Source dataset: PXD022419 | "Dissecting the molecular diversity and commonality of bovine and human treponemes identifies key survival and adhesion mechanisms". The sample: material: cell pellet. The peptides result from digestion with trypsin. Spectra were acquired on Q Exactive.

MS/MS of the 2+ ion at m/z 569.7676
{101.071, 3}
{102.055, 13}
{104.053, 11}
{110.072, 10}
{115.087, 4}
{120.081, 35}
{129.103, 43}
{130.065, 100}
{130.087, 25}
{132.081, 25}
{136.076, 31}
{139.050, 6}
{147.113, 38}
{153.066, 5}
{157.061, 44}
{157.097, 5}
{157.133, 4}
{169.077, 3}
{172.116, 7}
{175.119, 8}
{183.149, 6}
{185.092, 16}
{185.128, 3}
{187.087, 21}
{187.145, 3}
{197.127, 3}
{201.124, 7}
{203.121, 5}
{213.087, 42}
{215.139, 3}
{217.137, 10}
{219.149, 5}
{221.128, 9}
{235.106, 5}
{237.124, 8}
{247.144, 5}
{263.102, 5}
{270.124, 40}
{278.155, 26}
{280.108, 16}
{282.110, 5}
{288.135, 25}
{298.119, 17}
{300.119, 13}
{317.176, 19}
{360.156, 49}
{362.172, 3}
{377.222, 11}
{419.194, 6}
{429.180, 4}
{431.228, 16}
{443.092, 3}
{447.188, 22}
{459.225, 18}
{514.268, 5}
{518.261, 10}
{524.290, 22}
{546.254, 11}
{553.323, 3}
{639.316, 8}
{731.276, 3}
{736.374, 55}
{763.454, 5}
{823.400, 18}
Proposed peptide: EWSPDFVMK
Conf.: 0.99
PTMs: none | Molecular formula: C53H75N11O15S | Calculated mass: 1137.5165 Da | Share of listed intensity explained: 45% | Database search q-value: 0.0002
Marked peaks: a1 102.055; imm M 104.053; imm F 120.081; y1-H2O 129.103; y1-NH3 130.087; y1 147.113; y2 278.155; SPD-H2O internal 282.110; a2 288.135; b2-H2O 298.119; SPD internal 300.119; PDF internal 360.156; DFV internal 362.172; y3 377.222; SPDF internal 447.188; PDFV internal 459.225; y4 524.290; y5 639.316; y6 736.374; y7 823.400